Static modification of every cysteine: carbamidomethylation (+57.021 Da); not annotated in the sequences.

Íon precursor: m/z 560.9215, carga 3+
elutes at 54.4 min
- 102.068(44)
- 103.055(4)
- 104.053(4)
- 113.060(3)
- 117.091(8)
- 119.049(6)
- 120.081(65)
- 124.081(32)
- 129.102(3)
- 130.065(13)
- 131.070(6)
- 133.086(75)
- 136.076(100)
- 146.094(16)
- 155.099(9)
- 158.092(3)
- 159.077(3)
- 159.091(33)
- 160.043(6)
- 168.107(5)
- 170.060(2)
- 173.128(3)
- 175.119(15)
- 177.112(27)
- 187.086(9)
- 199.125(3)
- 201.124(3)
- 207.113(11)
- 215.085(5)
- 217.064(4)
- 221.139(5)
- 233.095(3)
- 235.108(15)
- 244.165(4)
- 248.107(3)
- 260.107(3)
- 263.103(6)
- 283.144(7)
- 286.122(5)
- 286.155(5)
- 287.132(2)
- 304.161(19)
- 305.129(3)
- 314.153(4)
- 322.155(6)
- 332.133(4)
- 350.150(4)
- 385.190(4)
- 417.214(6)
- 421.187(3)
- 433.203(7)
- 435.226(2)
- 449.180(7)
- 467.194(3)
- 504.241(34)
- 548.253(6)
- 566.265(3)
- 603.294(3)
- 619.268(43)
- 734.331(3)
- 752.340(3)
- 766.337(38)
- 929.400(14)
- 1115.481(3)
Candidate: YAMTVWYFDAEER (strong, 90%)
Molecular formula: C78H105N17O23S; Bond coverage: 10 of 12; Protein match: Prolyl hydroxylase EGLN3 (EGLN3, Q9H6Z9); Location: 206-218; Observed mass: 1679.743 Da; Residues whose order the peaks leave open: Y1-A2, M3-T4
Ions assigned:
- 136.076: Y immonium
- 120.081: F immonium
- 619.268: y5
- 766.337: y6
- 504.241: y4
- 159.091: W immonium
- 304.161: y2
- 235.108: b2
- 175.119: y1
- 929.400: y7
- 207.113: a2
- 433.203: y3
- 449.180: b4-H2O
- 322.155: internal-WY-CO
- 263.103: internal-FD
- 548.253: b5-H2O
- 215.085: internal-MT-H2O
- 286.155: internal-VW
- 350.150: internal-WY
- 104.053: M immonium
- 734.331: b6-H2O
- 201.124: internal-TV
- 1115.481: y8
- 173.128: internal-TV-CO
- 467.194: b4
- 158.092: y1-NH3
- 752.340: b6
- 233.095: internal-MT
- 566.265: b5
- 287.132: y2-NH3

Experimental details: Biological source: Homo sapiens. Sample details: strain: HEK293T; medium: DMEM with 10% fetal calf serum and 2 mM glutamine; method: Q Exactive, HCD, label-free. The protease here was trypsin. Fragmentation | HCD.